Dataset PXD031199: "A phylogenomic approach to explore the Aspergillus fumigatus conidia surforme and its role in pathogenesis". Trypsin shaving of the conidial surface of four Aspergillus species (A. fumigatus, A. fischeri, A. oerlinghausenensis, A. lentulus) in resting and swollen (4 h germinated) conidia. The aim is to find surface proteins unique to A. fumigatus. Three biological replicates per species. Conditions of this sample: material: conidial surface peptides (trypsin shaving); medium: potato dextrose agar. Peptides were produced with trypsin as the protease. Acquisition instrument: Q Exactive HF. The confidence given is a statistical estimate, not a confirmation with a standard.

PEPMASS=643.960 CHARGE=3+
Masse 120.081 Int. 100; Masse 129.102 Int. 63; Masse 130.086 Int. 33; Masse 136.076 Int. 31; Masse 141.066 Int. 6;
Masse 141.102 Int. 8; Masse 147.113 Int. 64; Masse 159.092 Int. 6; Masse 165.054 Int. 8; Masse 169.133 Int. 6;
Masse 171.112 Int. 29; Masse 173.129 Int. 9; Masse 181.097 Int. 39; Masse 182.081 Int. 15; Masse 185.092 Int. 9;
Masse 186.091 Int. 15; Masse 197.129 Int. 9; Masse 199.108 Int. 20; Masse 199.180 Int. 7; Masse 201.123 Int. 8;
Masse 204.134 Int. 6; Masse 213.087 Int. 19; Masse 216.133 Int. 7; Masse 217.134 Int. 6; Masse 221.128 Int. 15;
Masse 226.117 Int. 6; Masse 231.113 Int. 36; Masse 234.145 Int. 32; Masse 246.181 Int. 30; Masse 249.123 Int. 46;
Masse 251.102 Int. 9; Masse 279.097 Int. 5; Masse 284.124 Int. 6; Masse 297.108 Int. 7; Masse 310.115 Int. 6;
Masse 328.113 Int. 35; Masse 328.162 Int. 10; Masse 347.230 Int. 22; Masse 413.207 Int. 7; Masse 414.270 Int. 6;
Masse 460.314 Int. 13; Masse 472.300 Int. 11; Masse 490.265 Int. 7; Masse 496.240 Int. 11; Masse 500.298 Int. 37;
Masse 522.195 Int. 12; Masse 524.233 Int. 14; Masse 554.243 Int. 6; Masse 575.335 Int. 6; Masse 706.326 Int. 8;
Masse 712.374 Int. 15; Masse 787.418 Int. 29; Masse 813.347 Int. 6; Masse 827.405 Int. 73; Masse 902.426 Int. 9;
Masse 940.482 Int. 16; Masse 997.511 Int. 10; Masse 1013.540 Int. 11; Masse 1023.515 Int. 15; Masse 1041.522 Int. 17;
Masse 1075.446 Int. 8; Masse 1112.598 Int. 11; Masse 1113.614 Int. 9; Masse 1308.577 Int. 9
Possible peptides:
#1 EFPTFPDGHDYKFDSK, probable
Modifications: none; Monoisotopic mass: 1928.8581 Da; Bond coverage: 5 of 15; Observed mass: 1928.858 Da; Stretches of unproven order: E1-F5, P6-H9, D10-K12, F13-D14
Matched peaks: {"120.081": "imm. F", "147.113": "y1", "129.102": "y1-H2O", "249.123": "a2", "130.086": "y1-NH3", "234.145": "y2", "136.076": "imm. Y", "522.195": "internal PDGHD", "496.240": "y4", "1308.577": "y11", "902.426": "y7", "216.133": "y2-H2O", "310.115": "internal DGH"}